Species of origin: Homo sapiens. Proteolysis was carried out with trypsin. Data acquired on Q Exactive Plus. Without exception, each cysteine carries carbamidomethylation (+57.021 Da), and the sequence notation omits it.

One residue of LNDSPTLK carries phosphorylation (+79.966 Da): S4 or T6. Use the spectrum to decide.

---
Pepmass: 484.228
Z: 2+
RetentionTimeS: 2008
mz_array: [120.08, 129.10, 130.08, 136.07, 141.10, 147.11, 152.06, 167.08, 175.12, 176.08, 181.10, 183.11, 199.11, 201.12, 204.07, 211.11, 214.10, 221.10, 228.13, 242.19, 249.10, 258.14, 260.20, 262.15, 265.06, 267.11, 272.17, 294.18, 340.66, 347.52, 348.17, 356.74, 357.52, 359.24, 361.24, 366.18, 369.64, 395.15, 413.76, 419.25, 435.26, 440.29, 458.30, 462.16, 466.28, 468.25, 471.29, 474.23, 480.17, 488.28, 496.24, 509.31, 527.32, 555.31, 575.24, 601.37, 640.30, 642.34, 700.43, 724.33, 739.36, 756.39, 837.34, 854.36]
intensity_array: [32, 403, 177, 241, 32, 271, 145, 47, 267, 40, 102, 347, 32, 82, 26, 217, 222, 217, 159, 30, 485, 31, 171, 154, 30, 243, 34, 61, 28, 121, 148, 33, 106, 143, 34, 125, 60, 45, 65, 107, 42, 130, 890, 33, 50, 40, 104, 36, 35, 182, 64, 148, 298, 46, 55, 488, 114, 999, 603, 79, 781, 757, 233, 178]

The modification must be on S4, not on T6, to fit y3 at 361.24 and y4 at 458.30. The modification is assigned to S4: LNDS(+79.97)PTLK.

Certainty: 99%
Peak labels:
147.11  y1
260.20  y2
361.24  y3
458.30  y4
854.36  y7
228.13  b2
129.10  y1-H2O
130.08  y1-NH3
242.19  y2-H2O
440.29  y4-H2O
527.32  y5-H3PO4
642.34  y6-H3PO4
756.39  y7-H3PO4
837.34  y7-NH3
211.11  b2-NH3